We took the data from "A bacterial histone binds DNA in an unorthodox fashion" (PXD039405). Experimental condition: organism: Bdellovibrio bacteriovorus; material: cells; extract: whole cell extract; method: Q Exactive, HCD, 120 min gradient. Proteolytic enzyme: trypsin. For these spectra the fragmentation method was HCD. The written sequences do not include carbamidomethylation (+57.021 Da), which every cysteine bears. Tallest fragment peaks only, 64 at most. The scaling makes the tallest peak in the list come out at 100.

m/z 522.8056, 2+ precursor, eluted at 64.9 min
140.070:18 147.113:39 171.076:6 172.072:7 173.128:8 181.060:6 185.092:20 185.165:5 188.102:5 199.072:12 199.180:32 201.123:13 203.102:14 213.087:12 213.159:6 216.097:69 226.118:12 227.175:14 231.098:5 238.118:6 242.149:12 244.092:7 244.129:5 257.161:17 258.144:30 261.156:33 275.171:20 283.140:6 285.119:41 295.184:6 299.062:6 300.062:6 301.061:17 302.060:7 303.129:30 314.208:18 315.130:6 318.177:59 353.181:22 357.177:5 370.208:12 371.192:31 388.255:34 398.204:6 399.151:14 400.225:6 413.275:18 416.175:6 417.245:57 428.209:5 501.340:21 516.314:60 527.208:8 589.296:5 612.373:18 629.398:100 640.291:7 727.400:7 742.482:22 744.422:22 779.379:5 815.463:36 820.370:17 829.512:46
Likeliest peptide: TNSIIVVGNK
Confidence in the match: near certain, 99%
Modifications: none
Monoisotopic mass: 1043.5975 Da
Bonds covered: 8 of 9
Precursor neutral mass: 1043.597 Da
Order not fixed by the main ion series: T1-N2
Peak identities: [(147.113, "y1"), (172.072, "internal-GN"), (173.128, "internal-SI-CO"), (185.165, "internal-IV-CO"), (188.102, "a2"), (199.072, "b2-NH3"), (199.180, "internal-II-CO"), (201.123, "internal-SI"), (213.159, "internal-IV"), (216.097, "b2"), (227.175, "internal-II"), (244.129, "y2-NH3"), (261.156, "y2"), (285.119, "b3-H2O"), (303.129, "b3"), (314.208, "internal-SII"), (318.177, "y3"), (370.208, "internal-VVGN"), (398.204, "b4-H2O"), (413.275, "internal-SIIV"), (417.245, "y4"), (516.314, "y5"), (612.373, "y6-NH3"), (629.398, "y6"), (742.482, "y7"), (829.512, "y8")]